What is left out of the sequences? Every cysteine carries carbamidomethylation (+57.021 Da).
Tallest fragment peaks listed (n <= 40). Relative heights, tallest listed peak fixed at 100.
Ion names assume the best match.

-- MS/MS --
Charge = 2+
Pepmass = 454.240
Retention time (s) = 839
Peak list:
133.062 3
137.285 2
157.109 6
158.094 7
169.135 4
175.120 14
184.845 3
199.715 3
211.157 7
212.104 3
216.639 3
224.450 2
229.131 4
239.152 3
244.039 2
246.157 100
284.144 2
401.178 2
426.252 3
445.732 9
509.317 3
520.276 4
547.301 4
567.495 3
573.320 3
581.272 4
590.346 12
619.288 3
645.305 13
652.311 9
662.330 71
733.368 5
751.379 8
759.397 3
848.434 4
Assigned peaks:
y1 +R: 175.120
y2 +A: 246.157
y5 +YGD: 581.272
y6 +A: 652.311
y7 +V: 751.379
b5: 547.301
b6 +D: 662.330
b7 +A: 733.368
y1-H2O: 157.109
y1-NH3: 158.094
y2-NH3: 229.131
y4-NH3: 401.178
b2-NH3: 239.152
b6-NH3: 645.305
prec-NH3 2+: 445.732
Best match: RVAYGDAR
Assignment confidence: 99%
Chemical formula: C38H62N14O12 | Theoretical neutral mass: 906.4672 Da | Matched intensity: 78% | Bonds covered: 6 of 7 | Source protein: Calsyntenin-1 (LOC113495942, A0A7E5VQW4) | Taxon: Trichoplusia ni | Residues whose order the peaks leave open: Y4-G5

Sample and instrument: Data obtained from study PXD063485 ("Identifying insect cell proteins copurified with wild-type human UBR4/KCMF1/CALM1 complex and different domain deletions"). The sample analysed here came from Trichoplusia ni. Sample conditions: strain: High Five cells; material: purified recombinant human UBR4/KCMF1/CALM1 complex with copurified insect proteins; extract: HisTrap affinity and size-exclusion purification. Digestion protease: trypsin. The spectra come from Orbitrap Exploris 480, and fragmentation was by HCD.